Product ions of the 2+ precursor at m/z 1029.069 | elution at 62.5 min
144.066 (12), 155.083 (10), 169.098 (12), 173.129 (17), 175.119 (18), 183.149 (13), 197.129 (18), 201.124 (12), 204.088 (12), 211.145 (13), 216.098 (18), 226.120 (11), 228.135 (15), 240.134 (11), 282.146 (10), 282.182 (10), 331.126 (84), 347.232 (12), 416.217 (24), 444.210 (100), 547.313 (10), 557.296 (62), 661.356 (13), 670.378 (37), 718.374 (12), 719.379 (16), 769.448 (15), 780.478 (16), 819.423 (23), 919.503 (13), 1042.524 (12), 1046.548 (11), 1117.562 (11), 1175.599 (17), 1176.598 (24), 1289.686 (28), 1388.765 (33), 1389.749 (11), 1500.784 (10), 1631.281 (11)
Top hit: [+57.0215]-SADILIVLEQVTGNAETVK
Reliability: medium, 75%
Other candidates: other, very low, 25%
Neutral mass: 2056.123 Da
Fragment assignments:
- 173.129: VT-CO internal
- 201.124: VT internal
- 216.098: b2
- 228.135: QV internal
- 331.126: b3
- 347.232: y3
- 416.217: a4
- 444.210: b4
- 547.313: y5
- 557.296: b5
- 661.356: y6
- 670.378: b6
- 718.374: y7
- 769.448: b7
- 819.423: y8
- 1046.548: y10
- 1175.599: y11
- 1176.598: y11 isotope

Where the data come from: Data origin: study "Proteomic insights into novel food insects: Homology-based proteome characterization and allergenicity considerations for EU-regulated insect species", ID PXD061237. Conditions of this sample: material: dried whole insect powder. Protease used: trypsin. Instrument used: Q Exactive HF.